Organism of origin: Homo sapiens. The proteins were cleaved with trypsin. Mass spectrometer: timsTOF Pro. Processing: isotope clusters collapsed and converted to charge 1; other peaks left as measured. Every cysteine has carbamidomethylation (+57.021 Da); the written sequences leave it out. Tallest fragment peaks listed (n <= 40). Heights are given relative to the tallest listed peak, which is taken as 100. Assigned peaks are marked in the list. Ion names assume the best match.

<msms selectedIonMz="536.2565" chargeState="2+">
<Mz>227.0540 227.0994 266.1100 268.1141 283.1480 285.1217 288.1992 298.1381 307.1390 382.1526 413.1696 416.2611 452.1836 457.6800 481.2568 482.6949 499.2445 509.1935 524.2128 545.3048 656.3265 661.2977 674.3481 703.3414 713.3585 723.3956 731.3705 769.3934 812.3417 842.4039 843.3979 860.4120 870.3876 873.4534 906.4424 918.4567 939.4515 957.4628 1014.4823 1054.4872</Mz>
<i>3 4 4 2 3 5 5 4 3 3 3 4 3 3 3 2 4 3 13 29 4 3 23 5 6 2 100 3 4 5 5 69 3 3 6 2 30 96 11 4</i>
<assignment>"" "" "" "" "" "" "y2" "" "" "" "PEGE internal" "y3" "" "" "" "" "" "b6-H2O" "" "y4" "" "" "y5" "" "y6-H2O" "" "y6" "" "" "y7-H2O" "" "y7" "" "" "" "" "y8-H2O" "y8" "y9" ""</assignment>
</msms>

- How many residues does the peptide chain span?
  10 amino acid residues.

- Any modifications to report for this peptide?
  The answer is no.

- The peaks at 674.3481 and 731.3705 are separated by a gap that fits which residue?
  For a gap of 57.0224, the match is glycine (G), with residue mass 57.0215.

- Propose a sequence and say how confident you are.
  GGPEGEEQIR
Assignment confidence: firm